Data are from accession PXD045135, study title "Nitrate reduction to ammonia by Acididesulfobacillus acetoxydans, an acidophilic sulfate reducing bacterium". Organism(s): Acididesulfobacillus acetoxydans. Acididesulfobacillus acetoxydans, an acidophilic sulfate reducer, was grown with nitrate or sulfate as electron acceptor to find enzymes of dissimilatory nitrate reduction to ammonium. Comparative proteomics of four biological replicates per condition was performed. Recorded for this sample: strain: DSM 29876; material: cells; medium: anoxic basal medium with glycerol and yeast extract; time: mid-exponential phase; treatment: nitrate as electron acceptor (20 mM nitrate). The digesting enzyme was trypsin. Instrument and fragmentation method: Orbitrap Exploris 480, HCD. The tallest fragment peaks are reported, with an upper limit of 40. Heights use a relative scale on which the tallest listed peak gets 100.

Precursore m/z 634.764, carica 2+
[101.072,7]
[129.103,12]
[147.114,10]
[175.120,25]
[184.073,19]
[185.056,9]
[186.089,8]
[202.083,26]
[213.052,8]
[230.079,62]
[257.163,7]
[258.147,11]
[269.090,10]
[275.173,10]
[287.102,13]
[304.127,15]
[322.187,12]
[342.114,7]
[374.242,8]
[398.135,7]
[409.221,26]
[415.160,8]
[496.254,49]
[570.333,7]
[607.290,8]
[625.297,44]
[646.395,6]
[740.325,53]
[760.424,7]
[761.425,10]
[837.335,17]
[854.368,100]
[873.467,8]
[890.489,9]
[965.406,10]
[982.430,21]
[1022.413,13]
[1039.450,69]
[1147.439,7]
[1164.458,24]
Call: NDGQNDESSFR [0.99]
Modifications: none
Chemical formula: C49H73N17O23
Calculated monoisotopic mass: 1267.5065 Da
Share of listed intensity explained: 75%
From protein: Mannose-1-phosphate guanylyltransferase (DEACI_0186, A0A8S0X2X1)
Protein positions: 183-193
Measured neutral mass: 1267.513 Da
Fragment ions:
m/z 101.072: immonium Q
m/z 175.120: y1
m/z 186.089: internal-GQ
m/z 202.083: a2
m/z 213.052: b2-NH3
m/z 230.079: b2
m/z 269.090: b3-H2O
m/z 287.102: b3
m/z 322.187: y2
m/z 398.135: b4-NH3
m/z 409.221: y3
m/z 415.160: b4
m/z 496.254: y4
m/z 607.290: y5-H2O
m/z 625.297: y5
m/z 740.325: y6
m/z 837.335: y7-NH3
m/z 854.368: y7
m/z 965.406: y8-NH3
m/z 982.430: y8
m/z 1039.450: y9